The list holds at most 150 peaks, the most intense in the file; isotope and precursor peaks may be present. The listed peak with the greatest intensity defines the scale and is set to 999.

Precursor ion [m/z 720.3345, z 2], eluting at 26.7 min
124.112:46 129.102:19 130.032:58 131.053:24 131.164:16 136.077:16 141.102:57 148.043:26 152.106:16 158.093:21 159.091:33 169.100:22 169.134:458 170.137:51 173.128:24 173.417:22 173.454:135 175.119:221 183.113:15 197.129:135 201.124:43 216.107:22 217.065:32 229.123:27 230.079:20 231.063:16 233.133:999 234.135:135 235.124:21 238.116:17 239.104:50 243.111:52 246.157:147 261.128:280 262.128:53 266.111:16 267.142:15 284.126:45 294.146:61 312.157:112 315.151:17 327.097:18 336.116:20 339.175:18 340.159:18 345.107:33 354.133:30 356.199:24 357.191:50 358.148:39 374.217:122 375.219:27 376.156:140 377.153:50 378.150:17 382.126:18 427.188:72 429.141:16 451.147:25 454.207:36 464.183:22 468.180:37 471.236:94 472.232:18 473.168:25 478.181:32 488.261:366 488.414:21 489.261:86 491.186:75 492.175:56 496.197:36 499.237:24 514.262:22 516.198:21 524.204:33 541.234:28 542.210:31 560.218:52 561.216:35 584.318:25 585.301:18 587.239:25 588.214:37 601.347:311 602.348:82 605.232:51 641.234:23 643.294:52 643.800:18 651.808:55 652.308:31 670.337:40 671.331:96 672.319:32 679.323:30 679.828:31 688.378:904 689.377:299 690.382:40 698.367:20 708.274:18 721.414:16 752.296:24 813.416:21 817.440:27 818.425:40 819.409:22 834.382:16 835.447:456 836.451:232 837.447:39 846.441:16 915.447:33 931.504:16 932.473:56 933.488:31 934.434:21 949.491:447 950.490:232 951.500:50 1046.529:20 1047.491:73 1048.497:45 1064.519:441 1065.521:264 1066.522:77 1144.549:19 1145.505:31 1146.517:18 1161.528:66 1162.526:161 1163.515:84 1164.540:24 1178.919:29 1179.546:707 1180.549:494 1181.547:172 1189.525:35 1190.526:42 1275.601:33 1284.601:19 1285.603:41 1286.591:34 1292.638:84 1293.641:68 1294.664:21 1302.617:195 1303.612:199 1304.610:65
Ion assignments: [(175.12, "y1 +R"), (246.16, "y2 +A"), (374.22, "y3 +Q"), (488.26, "y4 +N"), (601.35, "y5 +L"), (688.38, "y6 +S"), (835.45, "y7 +F"), (949.49, "y8 +N"), (1064.52, "y9 +D"), (1179.55, "y10 +D"), (1292.64, "y11 +L"), (261.13, "b2 +M(ox)L"), (376.16, "b3 +D"), (491.19, "b4 +D"), (605.23, "b5 +N"), (752.30, "b6 +F"), (158.09, "y1-NH3"), (357.19, "y3-NH3"), (471.24, "y4-NH3"), (584.32, "y5-NH3"), (817.44, "y7-H2O"), (818.43, "y7-NH3"), (932.47, "y8-NH3"), (1047.49, "y9-NH3"), (1161.53, "y10-H2O"), (1162.53, "y10-NH3"), (1275.60, "y11-NH3"), (197.13, "b2-CH4SO"), (312.16, "b3-CH4SO"), (358.15, "b3-H2O"), (427.19, "b4-CH4SO"), (473.17, "b4-H2O"), (233.13, "a2"), (173.13, "int(SL-CO)"), (183.11, "int(SL-H2O)"), (201.12, "int(SL)"), (230.08, "int(DN)"), (231.06, "int(DD)"), (243.11, "int(NQ)"), (345.11, "int(DDN)"), (464.18, "int(DNFS)"), (492.18, "int(DDNF)"), (234.14, "a2 iso1"), (375.22, "y3 iso1"), (489.26, "y4 iso1"), (602.35, "y5 iso1"), (689.38, "y6 iso1"), (690.38, "y6 iso2"), (836.45, "y7 iso1"), (837.45, "y7 iso2"), (950.49, "y8 iso1"), (951.50, "y8 iso2"), (1048.50, "y9-NH3 iso1"), (1065.52, "y9 iso1"), (1066.52, "y9 iso2"), (1180.55, "y10 iso1"), (1181.55, "y10 iso2"), (1293.64, "y11 iso1")]
Assignment: M(ox)LDDNFSLNQAR
Certainty: confident
Other contenders: none
PTMs: oxidation on M1
Formula: C59H94N18O22S
Error: +2.3 ppm
Protein match: Glucose-1-phosphate adenylyltransferase, GlgD subunit (glgD, D5RDM0)
Species: Fusobacterium nucleatum
Neutral mass: 1438.654 Da

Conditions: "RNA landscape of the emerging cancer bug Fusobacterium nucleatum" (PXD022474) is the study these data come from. Sample source (organism): Fusobacterium nucleatum subsp. nucleatum ATCC 23726. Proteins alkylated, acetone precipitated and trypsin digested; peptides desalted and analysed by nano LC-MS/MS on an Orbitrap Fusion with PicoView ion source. The sample was digested using trypsin. Instrument used: Orbitrap Fusion. Fragmentation used: HCD.